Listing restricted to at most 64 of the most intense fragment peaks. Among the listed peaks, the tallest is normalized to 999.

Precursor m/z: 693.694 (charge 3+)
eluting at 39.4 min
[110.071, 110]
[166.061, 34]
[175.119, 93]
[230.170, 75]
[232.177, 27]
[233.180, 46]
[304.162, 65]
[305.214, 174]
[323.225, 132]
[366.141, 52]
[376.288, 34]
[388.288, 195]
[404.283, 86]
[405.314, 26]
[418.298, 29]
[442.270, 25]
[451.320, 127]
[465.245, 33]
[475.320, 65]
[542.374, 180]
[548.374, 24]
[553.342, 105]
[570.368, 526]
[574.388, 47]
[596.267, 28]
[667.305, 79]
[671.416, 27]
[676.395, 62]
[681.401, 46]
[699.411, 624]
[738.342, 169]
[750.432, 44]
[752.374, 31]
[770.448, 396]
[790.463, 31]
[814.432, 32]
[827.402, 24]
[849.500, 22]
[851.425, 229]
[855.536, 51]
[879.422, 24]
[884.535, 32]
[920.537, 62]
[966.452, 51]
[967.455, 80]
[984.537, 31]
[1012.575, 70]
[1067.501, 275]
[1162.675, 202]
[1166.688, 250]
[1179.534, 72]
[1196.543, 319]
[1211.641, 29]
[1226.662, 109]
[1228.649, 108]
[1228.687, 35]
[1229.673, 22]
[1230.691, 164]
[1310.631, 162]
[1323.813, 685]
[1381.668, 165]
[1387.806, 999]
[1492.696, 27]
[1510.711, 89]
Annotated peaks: 175.12 [y(1)+], 304.16 [y(2)+], 596.27 [y(4)+], 667.31 [y(5)+], 738.34 [y(6)+], 851.43 [y(7)+], 966.45 [y(8)+], 1067.50 [y(9)+], 1196.54 [y(10)+], 570.37 [b(2)+], 699.41 [b(3)+], 770.45 [b(4)+], 442.27 [b(5)++], 1012.58 [b(6)+], 1228.65 [b(8)+], 553.34 [b(2)-NH3+], 681.40 [b(3)-H2O+], 405.31 [a(1)+], 542.37 [a(2)+], 671.42 [a(3)+], 110.07 [immonium H], 305.21 [whole tag]
Proposed sequence: K[+304.2071]HEAIETDIAAYEER (very strong)
Mods: a TMTpro tag on K1
Molecular formula: C84[13C]7H144N22[15N]2O31
Theoretical neutral mass: 2078.0605 Da
Explained intensity: 45%
Bond coverage: 12 of 14
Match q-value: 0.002
Protein's organism: Rattus norvegicus
Neutral mass: 2078.060 Da
Residues whose order the peaks leave open: K1-H2, Y12-E13

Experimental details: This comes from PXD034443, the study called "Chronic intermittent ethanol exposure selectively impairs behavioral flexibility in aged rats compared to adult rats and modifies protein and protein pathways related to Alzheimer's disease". The material is from Rattus norvegicus. Conditions of this sample: material: hippocampus; time: aged (70 weeks old at start); tmt mix: ethanol gavage and water gavage rats; fraction: 4. The digestion used trypsin. MS instrument: Q Exactive HF.